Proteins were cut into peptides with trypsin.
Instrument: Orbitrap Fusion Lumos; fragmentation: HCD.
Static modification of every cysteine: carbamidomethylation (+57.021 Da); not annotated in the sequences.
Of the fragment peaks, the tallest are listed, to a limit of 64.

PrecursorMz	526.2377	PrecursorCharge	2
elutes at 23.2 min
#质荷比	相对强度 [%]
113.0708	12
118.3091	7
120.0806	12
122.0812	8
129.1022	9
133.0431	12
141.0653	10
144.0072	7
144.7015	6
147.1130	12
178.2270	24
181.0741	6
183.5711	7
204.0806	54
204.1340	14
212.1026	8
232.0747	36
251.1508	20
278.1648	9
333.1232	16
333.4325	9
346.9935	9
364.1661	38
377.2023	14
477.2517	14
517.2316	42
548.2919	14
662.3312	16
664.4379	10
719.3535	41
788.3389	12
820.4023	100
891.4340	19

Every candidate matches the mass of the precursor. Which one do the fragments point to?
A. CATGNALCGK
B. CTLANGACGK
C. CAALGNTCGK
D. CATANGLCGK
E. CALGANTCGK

Result: A, CATGNALCGK. b and y ion matches: 11 for A, 4 for B, 6 for C, 9 for D and 6 for E.

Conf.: confident, 99%
Fragment matches: y1-H2O+ (129.1022) | a1+ (133.0431) | y1+ (147.1130) | a2+ (204.0806) | y2+ (204.1340) | b2+ (232.0747) | b3+ (333.1232) | y3+ (364.1661) | y4+ (477.2517) | prec-H2O++ (517.2316) | y5+ (548.2919) | y6+ (662.3312) | y7+ (719.3535) | y8+ (820.4023) | y9+ (891.4340)